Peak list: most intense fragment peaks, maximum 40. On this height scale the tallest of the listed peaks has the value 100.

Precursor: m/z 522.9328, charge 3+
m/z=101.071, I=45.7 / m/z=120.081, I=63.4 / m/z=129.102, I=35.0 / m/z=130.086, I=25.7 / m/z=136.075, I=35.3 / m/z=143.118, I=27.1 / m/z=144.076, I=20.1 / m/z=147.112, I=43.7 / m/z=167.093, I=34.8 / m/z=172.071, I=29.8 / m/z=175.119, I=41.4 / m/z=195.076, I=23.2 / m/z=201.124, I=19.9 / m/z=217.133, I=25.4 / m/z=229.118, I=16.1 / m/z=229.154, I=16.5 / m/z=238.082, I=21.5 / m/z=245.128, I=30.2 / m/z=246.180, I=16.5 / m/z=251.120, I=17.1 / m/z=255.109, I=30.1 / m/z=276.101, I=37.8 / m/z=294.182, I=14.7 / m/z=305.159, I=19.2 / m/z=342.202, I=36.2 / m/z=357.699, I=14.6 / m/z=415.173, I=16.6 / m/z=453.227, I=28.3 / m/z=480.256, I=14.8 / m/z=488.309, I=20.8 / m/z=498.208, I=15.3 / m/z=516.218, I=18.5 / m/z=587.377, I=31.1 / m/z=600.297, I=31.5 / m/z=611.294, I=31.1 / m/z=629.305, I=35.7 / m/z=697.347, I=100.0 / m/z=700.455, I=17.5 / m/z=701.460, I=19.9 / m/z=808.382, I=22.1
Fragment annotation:
- 175.119: y1
- 453.227: y3
- 600.297: y4
- 697.347: y5
- 415.173: b3
- 516.218: b4
- 629.305: b5
- 305.159: y2-NH3
- 808.382: y6-NH3
- 498.208: b4-H2O
- 611.294: b5-H2O
- 217.133: int. PF-CO
- 245.128: int. PF
- 101.071: immonium Q
- 120.081: immonium F
- 136.075: immonium Y
Top candidate: (cam)-YGHTLIQPFMFR - 55% / YGH(cam)TLIQPFMFR - 20%
Too few site-determining ions to place the modification firmly.

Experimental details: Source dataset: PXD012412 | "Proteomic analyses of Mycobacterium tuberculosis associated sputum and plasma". The study's record names Mycobacterium tuberculosis and Homo sapiens. Conditions of this sample: extract: FASP tryptic digest. The digesting enzyme was trypsin. Tandem mass spectra were obtained on Q Exactive by means of HCD fragmentation.